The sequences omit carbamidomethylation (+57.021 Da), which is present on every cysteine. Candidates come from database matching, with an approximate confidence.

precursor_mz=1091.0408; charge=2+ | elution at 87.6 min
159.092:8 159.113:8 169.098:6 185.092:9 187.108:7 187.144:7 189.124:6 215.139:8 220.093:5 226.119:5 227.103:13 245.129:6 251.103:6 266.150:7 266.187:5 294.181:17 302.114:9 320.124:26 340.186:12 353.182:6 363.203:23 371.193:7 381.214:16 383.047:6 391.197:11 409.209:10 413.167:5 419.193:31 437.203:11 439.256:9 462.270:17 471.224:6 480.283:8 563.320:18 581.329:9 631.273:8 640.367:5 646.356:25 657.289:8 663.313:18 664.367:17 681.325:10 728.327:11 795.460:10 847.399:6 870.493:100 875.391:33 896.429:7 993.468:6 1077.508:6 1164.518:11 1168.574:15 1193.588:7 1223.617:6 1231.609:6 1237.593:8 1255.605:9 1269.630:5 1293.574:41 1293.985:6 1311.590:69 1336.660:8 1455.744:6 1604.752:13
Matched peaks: 189.12 = y2, 870.49 = y9, 251.10 = b2, 437.20 = b4, 681.33 = b6, 1164.52 = b11, 1311.59 = b12, 1604.75 = b15, 320.12 = b3-H2O, 419.19 = b4-H2O, 663.31 = b6-H2O, 1293.57 = b12-H2O, 409.21 = a4, 159.11 = SV-CO internal, 169.10 = SV-H2O internal, 187.11 = SV internal, 187.14 = TL-CO internal, 215.14 = TL internal, 227.10 = PE internal, 245.13 = PF internal, 294.18 = PPV internal, 371.19 = SSVP internal, 381.21 = PPVS internal, 413.17 = PEGE internal, 471.22 = PFPE internal, 480.28 = PPVSV internal, 581.33 = PPVSVT internal, 631.27 = PEGEAF internal, 657.29 = PFPEGE internal
First choice: YSSVPFPEGEAFPPVSVTTLG
Probability: 90%
Elemental formula: C102H149N21O32 | Error: -0.3 ppm | Intensity explained: 58% | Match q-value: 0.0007 | Protein match: POU domain, class 5, transcription factor 1 (POU5F1, Q01860) | Taxon: Homo sapiens | Precursor neutral mass: 2180.067 Da | Order not fixed by the main ion series: Y1-S2, S3-V4, P5-F6, P7-A11, P13-V15, S16-T19, L20-G21

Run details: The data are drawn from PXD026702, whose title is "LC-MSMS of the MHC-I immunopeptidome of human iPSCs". The origin of the sample is Homo sapiens. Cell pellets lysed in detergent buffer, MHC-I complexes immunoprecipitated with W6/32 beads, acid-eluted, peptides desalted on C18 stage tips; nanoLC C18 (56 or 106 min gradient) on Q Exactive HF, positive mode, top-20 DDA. These peptides were analyzed without prior protease digestion. The experiment used Q Exactive HF as its mass spectrometer.